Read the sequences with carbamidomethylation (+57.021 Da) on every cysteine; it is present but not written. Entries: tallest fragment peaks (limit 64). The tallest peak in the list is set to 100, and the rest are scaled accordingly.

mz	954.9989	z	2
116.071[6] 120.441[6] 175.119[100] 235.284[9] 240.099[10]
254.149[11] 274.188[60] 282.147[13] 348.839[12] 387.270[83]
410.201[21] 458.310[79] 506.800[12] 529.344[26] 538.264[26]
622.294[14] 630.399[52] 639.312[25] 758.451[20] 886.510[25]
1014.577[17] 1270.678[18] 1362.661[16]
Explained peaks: 175.119 y1 +R, 274.188 y2 +V, 387.270 y3 +L, 458.310 y4 +A, 529.344 y5 +A, 630.399 y6 +T, 758.451 y7 +Q, 886.510 y8 +Q, 1014.577 y9 +Q, 1270.678 y11 +QQ, 282.147 b3 +[Gln->pyro-Glu]-QGL, 410.201 b4 +Q, 538.264 b5 +Q, 639.312 b6 +T, 622.294 b6-NH3, 1362.661 b12-H2O, 254.149 a3
Candidate sequences:
- [Gln->pyro-Glu]-QGLQQTQQQQQTAALVR, 99%
Error: +1.0 ppm
Matched intensity: 92%
Bond coverage: 13 of 16
Measured neutral mass: 1907.983 Da
Stretches of unproven order: Q1-L3

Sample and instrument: The origin of the sample is Homo sapiens. Digestion was done with trypsin. Fragmentation technique: HCD.